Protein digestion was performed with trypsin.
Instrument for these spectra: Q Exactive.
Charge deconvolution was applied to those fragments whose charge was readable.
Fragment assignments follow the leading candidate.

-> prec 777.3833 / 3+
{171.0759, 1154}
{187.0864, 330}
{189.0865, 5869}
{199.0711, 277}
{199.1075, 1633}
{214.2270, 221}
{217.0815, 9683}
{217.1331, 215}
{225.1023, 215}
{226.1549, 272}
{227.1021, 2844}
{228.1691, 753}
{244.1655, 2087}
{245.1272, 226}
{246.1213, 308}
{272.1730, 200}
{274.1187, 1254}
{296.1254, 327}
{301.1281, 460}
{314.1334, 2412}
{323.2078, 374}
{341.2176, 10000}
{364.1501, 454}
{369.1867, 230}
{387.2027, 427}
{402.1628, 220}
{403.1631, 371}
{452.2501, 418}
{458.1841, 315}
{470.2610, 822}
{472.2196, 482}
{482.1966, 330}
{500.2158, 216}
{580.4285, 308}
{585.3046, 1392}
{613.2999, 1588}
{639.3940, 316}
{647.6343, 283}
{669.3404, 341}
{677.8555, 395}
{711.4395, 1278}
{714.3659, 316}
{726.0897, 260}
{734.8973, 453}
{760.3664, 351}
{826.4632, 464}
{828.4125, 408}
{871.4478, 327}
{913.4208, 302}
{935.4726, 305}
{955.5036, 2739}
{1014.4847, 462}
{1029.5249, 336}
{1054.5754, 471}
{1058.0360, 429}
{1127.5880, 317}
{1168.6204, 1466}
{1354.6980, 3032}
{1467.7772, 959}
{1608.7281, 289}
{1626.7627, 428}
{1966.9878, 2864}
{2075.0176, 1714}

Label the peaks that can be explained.
189.0865 = a2, 199.0711 = b2-H2O, 199.1075 = int. PE-CO, 217.0815 = b2, 217.1331 = int. FP-CO, 226.1549 = y2-H2O, 227.1021 = int. PE, 244.1655 = y2, 245.1272 = int. FP, 246.1213 = int. SW-CO, 274.1187 = int. SW, 296.1254 = int. PES-H2O, 301.1281 = int. WN, 314.1334 = int. PES, 323.2078 = y3-H2O, 341.2176 = y3, 364.1501 = b3, 387.2027 = int. SWL, 403.1631 = int. ESW, 452.2501 = y4-H2O, 458.1841 = int. NVED, 470.2610 = y4, 500.2158 = int. PESW, 613.2999 = int. PESWL, 669.3404 = y11-NH3++, 677.8555 = y11++, 711.4395 = y6, 826.4632 = y7, 935.4726 = y15++, 955.5036 = y8, 1054.5754 = y9, 1168.6204 = y10, 1354.6980 = y11, 1467.7772 = y12, 1966.9878 = y16

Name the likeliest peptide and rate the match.
1. SEFPESWLWNVEDLKEPPK | high

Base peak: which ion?
The signal at m/z 341.2176 corresponds to y3, namely the last 3 residues (PPK), charge 1+.